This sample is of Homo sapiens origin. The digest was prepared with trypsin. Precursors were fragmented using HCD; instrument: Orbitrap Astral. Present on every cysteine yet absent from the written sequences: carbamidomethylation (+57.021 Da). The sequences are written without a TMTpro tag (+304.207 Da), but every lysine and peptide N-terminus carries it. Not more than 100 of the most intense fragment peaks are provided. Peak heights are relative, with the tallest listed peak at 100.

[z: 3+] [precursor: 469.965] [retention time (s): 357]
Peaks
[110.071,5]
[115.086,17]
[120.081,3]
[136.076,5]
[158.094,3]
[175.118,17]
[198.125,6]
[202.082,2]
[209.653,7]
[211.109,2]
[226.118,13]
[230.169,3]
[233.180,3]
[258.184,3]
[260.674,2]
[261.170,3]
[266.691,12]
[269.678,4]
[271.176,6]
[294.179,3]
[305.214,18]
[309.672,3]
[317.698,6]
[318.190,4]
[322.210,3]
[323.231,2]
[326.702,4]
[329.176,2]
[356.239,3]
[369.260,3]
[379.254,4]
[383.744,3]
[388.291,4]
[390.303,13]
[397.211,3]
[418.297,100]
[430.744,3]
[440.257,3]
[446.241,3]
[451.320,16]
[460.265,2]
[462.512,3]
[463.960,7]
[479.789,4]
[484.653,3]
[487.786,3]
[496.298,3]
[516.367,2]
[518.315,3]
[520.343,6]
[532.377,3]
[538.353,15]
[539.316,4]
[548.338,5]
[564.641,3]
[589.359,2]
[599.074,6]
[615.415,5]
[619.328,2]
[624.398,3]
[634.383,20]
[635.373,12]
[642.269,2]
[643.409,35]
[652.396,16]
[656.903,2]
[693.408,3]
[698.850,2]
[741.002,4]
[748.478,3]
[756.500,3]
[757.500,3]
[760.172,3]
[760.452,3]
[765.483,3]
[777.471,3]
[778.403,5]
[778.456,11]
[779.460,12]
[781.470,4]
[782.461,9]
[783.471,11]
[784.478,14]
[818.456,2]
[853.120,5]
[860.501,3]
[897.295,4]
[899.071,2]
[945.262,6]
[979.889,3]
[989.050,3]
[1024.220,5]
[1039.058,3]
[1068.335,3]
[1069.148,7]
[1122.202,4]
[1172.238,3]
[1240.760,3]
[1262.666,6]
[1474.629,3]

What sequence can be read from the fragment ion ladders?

Precursor m/z 469.965 at 3+ works out to 1406.873 Da neutral mass.

From a start of water plus a proton (19.018), the y ions read from the C-terminal end:
y1 451.320: +432.302 = K(+304.21)
y2 538.353: +87.033 = S
y3 652.396: +114.043 = N
y4 765.483: +113.087 = L/I
Last y ion to MH+: 642.40 = residues not identified by this step

b series from the N-terminal end, starting value H+ (1.007):
b1 418.297: +417.290 = L/I with the terminal +304.21
b3 643.409: +225.112 = possibly P + Q
b4 756.500: +113.091 = L/I
Delta mass, final b ion to full peptide (MH+ minus water): 633.37 = residues not identified by this step

Partial sequence: L[225.112 Da]LNSK. L stands for leucine or isoleucine, which have the same mass.

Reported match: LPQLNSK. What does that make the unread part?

PQ accounts for the 225.112 gap (calc. 225.111).
Whole peptide: calculated 1406.874 Da, measured 1406.873.

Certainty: 0.85
Lower-ranked matches: IPQLNSK: 0.10
Peak labels (best match): y1 (451.32) | y2 (538.35) | y2^2 (269.68) | y3 (652.40) | y3^2 (326.70) | y4 (765.48) | b1 (418.30) | b3 (643.41) | b4 (756.50) | y2-H2O (520.34) | y2-H2O^2 (260.67) | y2-NH3^2 (261.17) | y3-H2O (634.38) | y3-NH3 (635.37) | y3-H2O^2 (317.70) | y3-NH3^2 (318.19) | a1 (390.30) | a3 (615.42) | parent-H2O^3 (463.96) | int PQ-CO (198.13) | int NS (202.08) | int PQ (226.12) | tag ion (305.21)